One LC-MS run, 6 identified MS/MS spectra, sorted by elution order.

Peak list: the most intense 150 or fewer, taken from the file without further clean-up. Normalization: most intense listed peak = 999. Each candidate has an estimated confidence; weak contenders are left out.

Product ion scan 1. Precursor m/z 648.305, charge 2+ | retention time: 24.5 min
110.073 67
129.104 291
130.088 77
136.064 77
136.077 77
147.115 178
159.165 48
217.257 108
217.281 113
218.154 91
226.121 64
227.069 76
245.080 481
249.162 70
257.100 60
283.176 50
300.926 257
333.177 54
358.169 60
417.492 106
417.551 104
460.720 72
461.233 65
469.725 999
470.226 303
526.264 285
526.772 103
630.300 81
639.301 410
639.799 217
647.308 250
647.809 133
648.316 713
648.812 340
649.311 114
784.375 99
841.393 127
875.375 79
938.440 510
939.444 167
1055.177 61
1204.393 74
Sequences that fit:
#1 EDLPGHGEGAGEK (prob. 0.99)
Peak labels: 110.073 -> imm H; 129.104 -> y1-18; 130.088 -> y1-17; 147.115 -> y1; 227.069 -> b2-18; 245.080 -> b2; 333.177 -> y3; 358.169 -> b3; 460.720 -> y10-18^2; 461.233 -> y5; 469.725 -> y10^2; 470.226 -> y10^2+i; 526.264 -> y11^2; 639.301 -> parent-18^2; 639.799 -> parent-18^2+i; 784.375 -> y8; 841.393 -> y9; 938.440 -> y10; 939.444 -> y10+i

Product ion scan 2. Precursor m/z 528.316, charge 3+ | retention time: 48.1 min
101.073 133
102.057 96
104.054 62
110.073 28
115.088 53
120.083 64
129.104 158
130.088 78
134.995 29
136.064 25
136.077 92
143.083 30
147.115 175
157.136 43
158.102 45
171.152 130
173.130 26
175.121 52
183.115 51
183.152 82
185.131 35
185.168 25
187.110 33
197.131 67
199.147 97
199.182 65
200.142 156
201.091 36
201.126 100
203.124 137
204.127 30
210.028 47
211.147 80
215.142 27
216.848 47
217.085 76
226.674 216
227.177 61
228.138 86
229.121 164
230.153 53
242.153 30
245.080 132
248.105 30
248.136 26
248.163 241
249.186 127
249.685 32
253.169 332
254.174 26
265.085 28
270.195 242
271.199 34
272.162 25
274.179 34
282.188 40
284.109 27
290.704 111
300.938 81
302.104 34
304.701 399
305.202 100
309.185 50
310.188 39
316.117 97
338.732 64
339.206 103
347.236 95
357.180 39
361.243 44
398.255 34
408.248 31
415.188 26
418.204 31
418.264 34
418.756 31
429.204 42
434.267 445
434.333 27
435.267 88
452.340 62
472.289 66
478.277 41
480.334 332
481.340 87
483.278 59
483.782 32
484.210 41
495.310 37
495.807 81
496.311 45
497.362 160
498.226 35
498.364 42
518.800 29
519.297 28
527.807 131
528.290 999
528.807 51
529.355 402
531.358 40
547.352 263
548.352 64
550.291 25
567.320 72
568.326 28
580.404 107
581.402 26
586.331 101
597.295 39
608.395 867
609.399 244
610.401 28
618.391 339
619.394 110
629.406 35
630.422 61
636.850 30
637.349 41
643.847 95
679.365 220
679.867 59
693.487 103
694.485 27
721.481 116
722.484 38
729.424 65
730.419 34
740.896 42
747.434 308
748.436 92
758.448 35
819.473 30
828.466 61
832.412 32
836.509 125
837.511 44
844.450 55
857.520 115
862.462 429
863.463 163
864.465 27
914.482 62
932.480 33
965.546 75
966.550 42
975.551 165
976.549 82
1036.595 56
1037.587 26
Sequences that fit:
#1 LRPLQIDEAISVTK (prob. 0.99)
Peak labels: 101.073 -> imm Q; 102.057 -> imm E; 129.104 -> y1-18; 130.088 -> y1-17; 147.115 -> y1; 157.136 -> AI-28 internal; 173.130 -> IS-28 internal; 175.121 -> b3-18^2; 183.115 -> IS-18 internal; 183.152 -> PL-28 internal; 185.131 -> AI internal; 187.110 -> SV internal; 201.091 -> EA internal; 201.126 -> IS internal; 211.147 -> PL internal; 217.085 -> DE-28 internal; 229.121 -> ID internal; 230.153 -> y2-18; 242.153 -> LQ internal; 245.080 -> DE internal; 248.163 -> y2; 253.169 -> b2-17; 254.174 -> b2-17+i; 270.195 -> b2; 271.199 -> b2+i; 272.162 -> AIS internal; 274.179 -> y5^2; 304.701 -> b5^2; 305.202 -> b5^2+i; 316.117 -> DEA internal; 339.206 -> PLQ internal; 347.236 -> y3; 357.180 -> QID internal; 361.243 -> b6^2; 418.756 -> b7^2; 429.204 -> IDEA internal; 434.267 -> y4; 435.267 -> y4+i; 452.340 -> a4; 480.334 -> b4; 481.340 -> b4+i; 483.278 -> b8^2; 483.782 -> b8^2+i; 495.310 -> RPLQ internal; 518.800 -> b9^2; 519.297 -> b9^2+i; 547.352 -> y5; 548.352 -> y5+i; 567.320 -> PLQID internal; 568.326 -> PLQID internal+i; 580.404 -> a5; 581.402 -> a5+i; 608.395 -> b5; 609.399 -> b5+i; 610.401 -> b5+2i; 618.391 -> y6; 619.394 -> y6+i; 693.487 -> a6; 694.485 -> a6+i; 721.481 -> b6; 722.484 -> b6+i; 729.424 -> y7-18; 747.434 -> y7; 748.436 -> y7+i; 836.509 -> b7; 837.511 -> b7+i; 844.450 -> y8-18; 862.462 -> y8; 863.463 -> y8+i; 864.465 -> y8+2i; 965.546 -> b8; 966.550 -> b8+i; 975.551 -> y9; 976.549 -> y9+i; 1036.595 -> b9

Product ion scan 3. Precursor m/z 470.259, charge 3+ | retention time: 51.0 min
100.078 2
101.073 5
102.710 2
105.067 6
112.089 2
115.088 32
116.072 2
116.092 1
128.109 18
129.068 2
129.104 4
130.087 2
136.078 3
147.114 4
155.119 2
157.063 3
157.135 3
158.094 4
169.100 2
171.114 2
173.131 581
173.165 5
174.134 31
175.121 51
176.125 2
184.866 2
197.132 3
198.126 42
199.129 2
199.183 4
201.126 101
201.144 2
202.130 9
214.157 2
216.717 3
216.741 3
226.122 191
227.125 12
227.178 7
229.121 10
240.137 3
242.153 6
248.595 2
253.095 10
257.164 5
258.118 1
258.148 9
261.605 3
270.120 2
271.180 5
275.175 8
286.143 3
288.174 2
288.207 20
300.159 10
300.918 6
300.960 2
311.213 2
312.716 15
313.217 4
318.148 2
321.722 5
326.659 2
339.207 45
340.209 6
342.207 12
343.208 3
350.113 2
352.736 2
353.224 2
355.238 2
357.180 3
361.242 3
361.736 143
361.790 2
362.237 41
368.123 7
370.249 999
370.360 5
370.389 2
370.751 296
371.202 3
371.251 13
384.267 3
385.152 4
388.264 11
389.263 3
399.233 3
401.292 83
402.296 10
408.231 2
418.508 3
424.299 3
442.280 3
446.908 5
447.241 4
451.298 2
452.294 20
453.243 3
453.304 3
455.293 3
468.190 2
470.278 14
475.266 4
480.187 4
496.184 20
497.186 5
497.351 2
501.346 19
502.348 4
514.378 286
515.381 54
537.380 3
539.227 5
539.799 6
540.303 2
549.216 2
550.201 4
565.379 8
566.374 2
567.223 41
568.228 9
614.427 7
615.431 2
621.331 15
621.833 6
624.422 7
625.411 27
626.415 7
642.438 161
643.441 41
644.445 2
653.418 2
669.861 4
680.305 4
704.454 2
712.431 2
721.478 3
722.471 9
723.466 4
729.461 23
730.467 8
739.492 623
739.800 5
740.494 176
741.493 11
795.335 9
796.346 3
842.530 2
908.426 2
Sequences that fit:
#1 DHDQAIDILLQK (prob. 0.90)
Peak labels: 101.073 -> imm Q; 129.104 -> y1-18; 130.087 -> y1-17; 147.114 -> y1; 248.595 -> b4^2; 253.095 -> b2; 257.164 -> y2-18; 258.148 -> y2-17; 275.175 -> y2; 350.113 -> b3-18; 368.123 -> b3; 370.249 -> y3-18; 388.264 -> y3; 468.190 -> a4; 496.184 -> b4; 497.186 -> b4+i; 501.346 -> y4; 502.348 -> y4+i; 539.227 -> a5; 549.216 -> b5-18; 550.201 -> b5-17; 567.223 -> b5; 568.228 -> b5+i; 614.427 -> y5; 615.431 -> y5+i; 680.305 -> b6; 712.431 -> y6-17; 729.461 -> y6; 730.467 -> y6+i; 795.335 -> b7; 796.346 -> b7+i; 908.426 -> b8

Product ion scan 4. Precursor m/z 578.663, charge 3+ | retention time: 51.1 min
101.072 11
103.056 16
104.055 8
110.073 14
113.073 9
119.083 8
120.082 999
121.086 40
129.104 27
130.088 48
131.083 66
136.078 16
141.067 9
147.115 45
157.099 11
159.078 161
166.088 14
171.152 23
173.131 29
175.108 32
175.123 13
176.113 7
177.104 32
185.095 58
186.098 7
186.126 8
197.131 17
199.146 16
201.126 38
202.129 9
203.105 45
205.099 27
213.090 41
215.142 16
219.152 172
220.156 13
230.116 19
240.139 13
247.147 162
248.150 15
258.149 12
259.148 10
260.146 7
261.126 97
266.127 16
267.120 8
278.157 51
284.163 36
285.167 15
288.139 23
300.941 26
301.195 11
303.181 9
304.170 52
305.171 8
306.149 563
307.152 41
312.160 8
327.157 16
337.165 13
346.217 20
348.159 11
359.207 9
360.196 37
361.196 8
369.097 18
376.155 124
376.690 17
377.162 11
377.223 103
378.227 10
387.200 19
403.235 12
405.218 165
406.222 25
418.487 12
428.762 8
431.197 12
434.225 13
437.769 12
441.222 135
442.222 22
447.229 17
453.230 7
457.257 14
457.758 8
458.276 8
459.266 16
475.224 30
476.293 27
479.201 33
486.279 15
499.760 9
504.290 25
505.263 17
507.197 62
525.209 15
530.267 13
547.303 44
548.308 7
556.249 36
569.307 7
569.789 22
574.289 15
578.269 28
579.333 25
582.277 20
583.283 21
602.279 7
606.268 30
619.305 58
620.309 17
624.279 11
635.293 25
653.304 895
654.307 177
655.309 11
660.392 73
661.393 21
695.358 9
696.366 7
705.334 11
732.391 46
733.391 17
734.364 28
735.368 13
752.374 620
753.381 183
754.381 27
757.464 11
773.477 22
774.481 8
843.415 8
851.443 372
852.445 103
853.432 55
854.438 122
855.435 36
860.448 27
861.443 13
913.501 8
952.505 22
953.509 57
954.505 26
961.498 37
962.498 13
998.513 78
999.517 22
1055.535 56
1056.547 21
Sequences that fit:
#1 HQAPLLITQLNAMQR (prob. 0.90)
Peak labels: 101.072 -> imm Q; 104.055 -> imm M; 110.073 -> imm H; 175.123 -> y1; 266.127 -> b2; 303.181 -> y2; 337.165 -> b3; 428.762 -> b8-18^2; 434.225 -> y3; 437.769 -> b8^2; 505.263 -> y4; 547.303 -> b5; 548.308 -> b5+i; 602.279 -> y5-17; 619.305 -> y5; 620.309 -> y5+i; 660.392 -> b6; 661.393 -> b6+i; 732.391 -> y6; 733.391 -> y6+i; 773.477 -> b7; 774.481 -> b7+i; 843.415 -> y7-17; 860.448 -> y7; 961.498 -> y8; 962.498 -> y8+i
Looks chimeric with: TGFVVPDYMK, charge 2, m/z 578.80; its peaks: 147.115 -> y1; 159.078 -> b2; 278.157 -> y2; 306.149 -> b3; 405.218 -> b4; 441.222 -> y3; 504.290 -> b5; 556.249 -> y4; 653.304 -> y5; 752.374 -> y6; 851.443 -> y7; 998.513 -> y8; 1055.535 -> y9

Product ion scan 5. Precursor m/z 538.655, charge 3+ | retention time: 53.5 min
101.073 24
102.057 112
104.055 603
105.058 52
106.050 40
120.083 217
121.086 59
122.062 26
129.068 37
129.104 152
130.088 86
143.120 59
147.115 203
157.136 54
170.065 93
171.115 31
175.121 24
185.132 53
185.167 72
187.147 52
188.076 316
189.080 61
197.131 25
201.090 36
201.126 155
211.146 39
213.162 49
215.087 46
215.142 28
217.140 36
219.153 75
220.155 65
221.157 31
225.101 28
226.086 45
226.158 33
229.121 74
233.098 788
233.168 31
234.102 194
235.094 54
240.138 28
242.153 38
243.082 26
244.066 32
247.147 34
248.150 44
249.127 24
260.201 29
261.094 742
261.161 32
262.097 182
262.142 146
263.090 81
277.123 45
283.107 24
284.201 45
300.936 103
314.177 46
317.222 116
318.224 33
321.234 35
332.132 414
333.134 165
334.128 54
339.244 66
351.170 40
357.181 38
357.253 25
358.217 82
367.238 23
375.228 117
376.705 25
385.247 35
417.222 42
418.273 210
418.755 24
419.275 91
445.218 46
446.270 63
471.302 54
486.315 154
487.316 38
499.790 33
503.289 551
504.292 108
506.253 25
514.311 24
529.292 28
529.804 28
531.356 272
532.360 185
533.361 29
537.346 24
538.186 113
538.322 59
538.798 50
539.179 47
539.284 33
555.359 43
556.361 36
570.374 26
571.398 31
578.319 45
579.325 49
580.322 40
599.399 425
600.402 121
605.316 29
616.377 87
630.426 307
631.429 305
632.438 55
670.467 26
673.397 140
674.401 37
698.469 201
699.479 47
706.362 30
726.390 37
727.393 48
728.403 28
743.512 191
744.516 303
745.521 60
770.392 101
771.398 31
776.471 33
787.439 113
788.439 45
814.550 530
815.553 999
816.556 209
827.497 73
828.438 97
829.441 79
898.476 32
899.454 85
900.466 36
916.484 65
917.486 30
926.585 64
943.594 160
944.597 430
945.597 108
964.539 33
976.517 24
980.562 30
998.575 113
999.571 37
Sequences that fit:
#1 KPLFIVENGLGALDK (prob. 0.99)
Peak labels: 102.057 -> imm E; 120.083 -> imm F; 121.086 -> imm F+i; 129.104 -> y1-18; 130.088 -> y1-17; 147.115 -> y1; 226.158 -> b2; 242.153 -> LGA internal; 262.142 -> y2; 321.234 -> b3-18; 339.244 -> b3; 357.181 -> GALD internal; 358.217 -> PLF internal; 375.228 -> y3; 446.270 -> y4; 471.302 -> PLFI internal; 486.315 -> b4; 487.316 -> b4+i; 499.790 -> b9^2; 503.289 -> y5; 504.292 -> y5+i; 570.374 -> PLFIV internal; 599.399 -> b5; 600.402 -> b5+i; 616.377 -> y6; 673.397 -> y7; 674.401 -> y7+i; 698.469 -> b6; 699.479 -> b6+i; 787.439 -> y8; 788.439 -> y8+i; 898.476 -> y9-18; 899.454 -> y9-17; 900.466 -> y9-17+i; 916.484 -> y9; 917.486 -> y9+i; 980.562 -> b9-18; 998.575 -> b9; 999.571 -> b9+i
Looks chimeric with: MEALVLTGIK, charge 2, m/z 537.82; its peaks: 260.201 -> y2; 261.094 -> b2; 317.222 -> y3; 332.132 -> b3; 418.273 -> y4; 445.218 -> b4; 531.356 -> y5; 630.426 -> y6; 743.512 -> y7; 814.550 -> y8; 943.594 -> y9

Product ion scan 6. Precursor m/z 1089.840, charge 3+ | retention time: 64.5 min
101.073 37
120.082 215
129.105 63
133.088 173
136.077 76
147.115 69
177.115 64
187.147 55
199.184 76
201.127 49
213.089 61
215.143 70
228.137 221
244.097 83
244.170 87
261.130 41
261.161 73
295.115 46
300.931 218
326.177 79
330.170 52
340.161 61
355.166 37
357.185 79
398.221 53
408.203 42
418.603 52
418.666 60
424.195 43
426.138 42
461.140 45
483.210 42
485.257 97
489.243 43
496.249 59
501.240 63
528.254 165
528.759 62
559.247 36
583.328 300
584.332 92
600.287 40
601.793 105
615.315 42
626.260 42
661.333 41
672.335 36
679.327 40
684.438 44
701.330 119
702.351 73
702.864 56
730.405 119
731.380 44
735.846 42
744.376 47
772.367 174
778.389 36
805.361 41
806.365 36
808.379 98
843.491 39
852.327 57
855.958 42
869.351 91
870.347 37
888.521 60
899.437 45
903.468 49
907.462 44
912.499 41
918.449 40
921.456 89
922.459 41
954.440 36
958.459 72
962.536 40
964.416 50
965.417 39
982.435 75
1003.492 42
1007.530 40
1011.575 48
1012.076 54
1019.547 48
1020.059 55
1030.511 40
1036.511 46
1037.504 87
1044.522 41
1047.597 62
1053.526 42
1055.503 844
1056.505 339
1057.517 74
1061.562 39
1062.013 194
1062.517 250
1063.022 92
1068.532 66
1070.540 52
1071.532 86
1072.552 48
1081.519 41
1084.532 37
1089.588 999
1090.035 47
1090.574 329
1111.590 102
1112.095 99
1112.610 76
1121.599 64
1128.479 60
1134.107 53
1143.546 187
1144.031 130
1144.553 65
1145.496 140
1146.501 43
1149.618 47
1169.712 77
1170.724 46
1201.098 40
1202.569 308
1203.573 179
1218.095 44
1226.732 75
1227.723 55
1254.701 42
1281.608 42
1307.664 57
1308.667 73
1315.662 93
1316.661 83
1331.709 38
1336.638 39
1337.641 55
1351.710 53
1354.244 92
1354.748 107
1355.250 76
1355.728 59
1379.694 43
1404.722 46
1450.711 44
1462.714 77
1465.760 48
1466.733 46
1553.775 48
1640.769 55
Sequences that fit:
#1 INESDM[Oxidation]YLYPDLSTFM[Oxidation]IFPWATDSHGGK (prob. 0.90)
Peak labels: 120.082 -> imm F; 129.105 -> y1-18; 136.077 -> imm Y; 147.115 -> y1; 228.137 -> b2; 261.161 -> y3; 326.177 -> PDL internal; 357.185 -> b3; 398.221 -> y4; 408.203 -> FM[Oxidation]I internal; 424.195 -> M[Oxidation]YL internal; 426.138 -> DM[Oxidation]Y internal; 485.257 -> y5; 489.243 -> LYPD internal; 528.254 -> y10^2; 528.759 -> y10^2+i; 559.247 -> b5; 600.287 -> y6; 601.793 -> y11^2; 701.330 -> y7; 772.367 -> y8; 852.327 -> b7-17; 869.351 -> b7; 870.347 -> b7+i; 899.437 -> y16^2; 954.440 -> a8; 958.459 -> y9; 964.416 -> b8-18; 965.417 -> b8-18+i; 982.435 -> b8; 1037.504 -> y10-18; 1055.503 -> y10; 1056.505 -> y10+i; 1057.517 -> y10+2i; 1062.013 -> y19^2; 1062.517 -> y19^2+i; 1063.022 -> y19^2+2i; 1128.479 -> b9-17; 1143.546 -> y20^2; 1145.496 -> b9; 1146.501 -> b9+i; 1202.569 -> y11; 1203.573 -> y11+i; 1281.608 -> y22^2; 1315.662 -> y12; 1316.661 -> y12+i; 1462.714 -> y13

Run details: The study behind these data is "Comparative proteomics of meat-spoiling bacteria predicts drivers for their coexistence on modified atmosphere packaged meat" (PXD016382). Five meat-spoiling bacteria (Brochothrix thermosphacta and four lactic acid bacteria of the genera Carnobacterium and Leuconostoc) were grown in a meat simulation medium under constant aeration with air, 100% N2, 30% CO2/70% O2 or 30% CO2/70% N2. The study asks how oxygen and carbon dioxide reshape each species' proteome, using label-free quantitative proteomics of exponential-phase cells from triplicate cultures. The proteins underwent trypsin digestion. Instrument: Q Exactive HF-X (fragmentation by HCD).